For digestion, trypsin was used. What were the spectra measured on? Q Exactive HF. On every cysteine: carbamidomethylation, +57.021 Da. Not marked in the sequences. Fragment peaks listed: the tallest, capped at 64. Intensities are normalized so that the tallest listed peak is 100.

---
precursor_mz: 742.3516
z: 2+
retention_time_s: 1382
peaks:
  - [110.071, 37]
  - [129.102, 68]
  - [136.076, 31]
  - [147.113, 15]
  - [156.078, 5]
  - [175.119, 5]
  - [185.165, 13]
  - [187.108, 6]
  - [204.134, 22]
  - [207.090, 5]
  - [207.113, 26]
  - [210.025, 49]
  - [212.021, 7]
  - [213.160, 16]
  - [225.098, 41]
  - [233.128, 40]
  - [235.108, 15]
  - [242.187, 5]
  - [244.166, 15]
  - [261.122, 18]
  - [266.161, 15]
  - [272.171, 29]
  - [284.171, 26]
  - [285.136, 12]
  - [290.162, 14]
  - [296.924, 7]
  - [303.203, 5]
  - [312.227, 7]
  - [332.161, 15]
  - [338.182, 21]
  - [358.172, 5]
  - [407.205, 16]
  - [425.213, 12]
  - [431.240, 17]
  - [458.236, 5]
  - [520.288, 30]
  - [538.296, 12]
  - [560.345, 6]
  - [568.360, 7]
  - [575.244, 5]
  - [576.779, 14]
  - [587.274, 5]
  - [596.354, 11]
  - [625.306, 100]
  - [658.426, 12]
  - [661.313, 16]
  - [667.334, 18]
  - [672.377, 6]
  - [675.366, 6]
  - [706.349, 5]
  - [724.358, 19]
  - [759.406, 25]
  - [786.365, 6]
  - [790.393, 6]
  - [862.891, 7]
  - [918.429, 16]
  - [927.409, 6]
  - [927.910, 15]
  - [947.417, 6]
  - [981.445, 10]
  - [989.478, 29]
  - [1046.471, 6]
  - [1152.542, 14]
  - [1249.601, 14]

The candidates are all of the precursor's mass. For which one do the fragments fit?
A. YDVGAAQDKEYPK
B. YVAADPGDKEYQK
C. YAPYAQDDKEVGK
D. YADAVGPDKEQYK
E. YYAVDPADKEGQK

C: YAPYAQDDKEVGK.

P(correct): 90%
Explained peaks: 129.102 (y1-H2O), 136.076 (immonium Y), 147.113 (y1), 187.108 (y2-NH3), 204.134 (y2), 207.113 (a2), 235.108 (b2), 303.203 (y3), 332.161 (b3), 560.345 (y5), 575.244 (internal-PYAQD), 576.779 (y10++), 625.306 (y11++), 675.366 (y6), 790.393 (y7), 989.478 (y9), 1152.542 (y10), 1249.601 (y11)